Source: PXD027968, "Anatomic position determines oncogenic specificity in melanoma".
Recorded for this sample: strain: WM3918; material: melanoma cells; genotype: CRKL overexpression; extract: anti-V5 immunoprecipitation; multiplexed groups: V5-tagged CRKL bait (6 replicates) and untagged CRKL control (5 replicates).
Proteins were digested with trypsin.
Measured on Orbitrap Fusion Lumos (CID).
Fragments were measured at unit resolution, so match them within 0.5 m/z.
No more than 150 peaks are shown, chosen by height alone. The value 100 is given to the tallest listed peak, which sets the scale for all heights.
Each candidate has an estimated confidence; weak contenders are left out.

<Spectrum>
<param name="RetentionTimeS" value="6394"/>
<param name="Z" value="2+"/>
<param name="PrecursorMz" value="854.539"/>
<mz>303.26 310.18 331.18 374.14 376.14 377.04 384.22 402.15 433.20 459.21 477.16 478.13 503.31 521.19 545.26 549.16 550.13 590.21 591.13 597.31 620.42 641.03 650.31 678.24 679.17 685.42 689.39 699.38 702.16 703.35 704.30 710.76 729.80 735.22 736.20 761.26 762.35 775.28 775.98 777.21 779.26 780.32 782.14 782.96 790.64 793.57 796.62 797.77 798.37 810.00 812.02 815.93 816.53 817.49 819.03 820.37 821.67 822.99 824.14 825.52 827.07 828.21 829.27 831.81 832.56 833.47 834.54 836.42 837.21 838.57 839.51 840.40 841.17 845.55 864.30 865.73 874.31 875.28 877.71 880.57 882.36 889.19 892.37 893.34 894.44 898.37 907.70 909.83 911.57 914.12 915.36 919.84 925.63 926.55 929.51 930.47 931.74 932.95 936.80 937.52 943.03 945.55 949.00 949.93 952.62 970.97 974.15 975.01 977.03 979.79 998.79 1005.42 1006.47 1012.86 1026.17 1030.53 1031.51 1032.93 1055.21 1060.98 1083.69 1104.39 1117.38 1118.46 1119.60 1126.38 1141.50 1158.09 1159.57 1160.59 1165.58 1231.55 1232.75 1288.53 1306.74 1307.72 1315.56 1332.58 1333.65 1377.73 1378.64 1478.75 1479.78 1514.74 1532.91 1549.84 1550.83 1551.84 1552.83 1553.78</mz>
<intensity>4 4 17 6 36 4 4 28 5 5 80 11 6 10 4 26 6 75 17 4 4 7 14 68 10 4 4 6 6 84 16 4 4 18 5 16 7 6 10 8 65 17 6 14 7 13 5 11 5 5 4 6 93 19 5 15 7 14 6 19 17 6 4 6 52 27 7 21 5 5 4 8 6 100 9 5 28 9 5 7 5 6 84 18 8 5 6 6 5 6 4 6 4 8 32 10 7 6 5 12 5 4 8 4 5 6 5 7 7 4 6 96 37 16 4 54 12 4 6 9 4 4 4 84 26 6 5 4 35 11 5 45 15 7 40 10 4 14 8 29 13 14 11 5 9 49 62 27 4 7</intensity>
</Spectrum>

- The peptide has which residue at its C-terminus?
  Lysine [K].

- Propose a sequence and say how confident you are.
  (tmt)-TAFETIILLTK(tmt)
Confidence: 0.99
Not ruled out: none found

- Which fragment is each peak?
  376.14 is y1 +K(tmt), 477.16 is y2 +T, 590.21 is y3 +L, 703.35 is y4 +L, 816.53 is y5 +I, 929.51 is y6 +I, 1030.53 is y7 +T, 1159.57 is y8 +E, 1306.74 is y9 +F, 1377.73 is y10 +A, 331.18 is b1 +(tmt)-T, 402.15 is b2 +A, 549.16 is b3 +F, 678.24 is b4 +E, 779.26 is b5 +T, 892.37 is b6 +I, 1005.42 is b7 +I, 1118.46 is b8 +L, 1231.55 is b9 +L, 1332.58 is b10 +T, 459.21 is y2-H2O, 685.42 is y4-H2O, 798.37 is y5-H2O, 911.57 is y6-H2O, 761.26 is b5-H2O, 874.31 is b6-H2O, 374.14 is a2, 521.19 is a3, 650.31 is a4, 845.55 is parent-H2O++, 377.04 is y1 isotope, 478.13 is y2 isotope, 550.13 is b3 isotope, 591.13 is y3 isotope, 679.17 is b4 isotope, 704.30 is y4 isotope, 762.35 is b5-H2O isotope, 780.32 is b5 isotope, 817.49 is y5 isotope, 875.28 is b6-H2O isotope, 893.34 is b6 isotope, 930.47 is y6 isotope, 1006.47 is b7 isotope, 1031.51 is y7 isotope, 1119.60 is b8 isotope, 1160.59 is y8 isotope, 1232.75 is b9 isotope, 1307.72 is y9 isotope, 1333.65 is b10 isotope, 1378.64 is y10 isotope

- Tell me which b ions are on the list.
  b1, b2, b3, b4, b5, b6, b7, b8, b9 and b10.

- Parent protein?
  GTP-binding protein 10 (GTPBP10, A4D1E9), residues 249 to 259.